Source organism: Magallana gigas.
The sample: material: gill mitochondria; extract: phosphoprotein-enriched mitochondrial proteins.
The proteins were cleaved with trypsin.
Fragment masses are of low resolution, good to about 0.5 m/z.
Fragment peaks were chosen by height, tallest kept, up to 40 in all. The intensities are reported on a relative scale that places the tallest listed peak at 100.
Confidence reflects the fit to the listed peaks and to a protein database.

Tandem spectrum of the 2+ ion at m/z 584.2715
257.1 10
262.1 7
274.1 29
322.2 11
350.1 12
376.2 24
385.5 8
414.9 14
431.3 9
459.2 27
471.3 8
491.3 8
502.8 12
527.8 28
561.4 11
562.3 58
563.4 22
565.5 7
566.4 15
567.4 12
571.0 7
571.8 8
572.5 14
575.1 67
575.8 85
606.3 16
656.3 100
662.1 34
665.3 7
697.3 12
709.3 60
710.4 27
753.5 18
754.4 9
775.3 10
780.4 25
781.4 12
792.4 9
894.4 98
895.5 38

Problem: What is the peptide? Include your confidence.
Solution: LC[+57.0215]NAFWNSR
Confidence: firm

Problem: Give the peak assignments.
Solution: 262.1 -> y2; 376.2 -> y3; 562.3 -> y4; 709.3 -> y5; 780.4 -> y6; 894.4 -> y7; 527.8 -> y8 2+; 274.1 -> b2; 459.2 -> b4; 606.3 -> b5; 792.4 -> b6; 775.3 -> b6-NH3; 575.1 -> p-H2O 2+; 563.4 -> y4 iso1; 710.4 -> y5 iso1; 781.4 -> y6 iso1; 895.5 -> y7 iso1

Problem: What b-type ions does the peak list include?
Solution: b2, b4, b5 and b6.

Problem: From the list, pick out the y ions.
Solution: y2, y3, y4, y5, y6, y7 and y8.